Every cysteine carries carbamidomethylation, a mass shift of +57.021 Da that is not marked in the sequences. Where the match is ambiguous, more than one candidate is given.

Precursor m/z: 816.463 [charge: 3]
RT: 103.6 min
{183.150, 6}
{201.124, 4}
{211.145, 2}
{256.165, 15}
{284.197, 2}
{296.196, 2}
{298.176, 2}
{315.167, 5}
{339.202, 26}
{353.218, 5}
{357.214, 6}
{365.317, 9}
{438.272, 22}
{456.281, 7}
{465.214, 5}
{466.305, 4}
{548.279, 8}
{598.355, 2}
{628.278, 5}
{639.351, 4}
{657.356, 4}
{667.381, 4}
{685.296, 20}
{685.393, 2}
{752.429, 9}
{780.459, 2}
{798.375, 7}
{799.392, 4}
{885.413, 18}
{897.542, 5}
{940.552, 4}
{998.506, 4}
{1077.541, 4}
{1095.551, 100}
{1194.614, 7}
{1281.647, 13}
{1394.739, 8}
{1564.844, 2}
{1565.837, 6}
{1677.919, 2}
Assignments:
465.214	y4+
628.278	y5+ +Y
685.296	y6+ +G
798.375	y7+ +I
885.413	y8+ +S
998.506	y9+ +L
1095.551	y10+ +P
548.279	y10++
1194.614	y11+ +V
1281.647	y12+ +S
1394.739	y13+ +I
1564.844	y15+ +GI
1677.919	y16+ +L
256.165	b2+ +[Carbamyl]-IV
357.214	b3+ +T
456.281	b4+ +V
657.356	b6+ +NS
940.552	b9+ +ILG
1077.541	y10-H2O+
339.202	b3-H2O+
438.272	b4-H2O+
639.351	b6-H2O+
752.429	b7-H2O+
183.150	internal PL-CO
201.124	internal VT
211.145	internal PL
284.197	internal ILG
298.176	internal PLS
315.167	internal TVN
Likeliest peptide: [Carbamyl]-IVTVNSILGIISVPLSIGYCASK, 90%
Theoretical neutral mass: 2446.3505 Da
Share of listed intensity explained: 88%
Bond coverage: 17 of 22
Precursor neutral mass: 2446.367 Da

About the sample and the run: This sample is of Homo sapiens origin. Conditions of this sample: strain: U2OS; treatment: hydroxyurea; time: 2 h; extract: His10-SUMO-2 conjugate purification (denaturing). Digested with trypsin. Fragment ions were generated by HCD.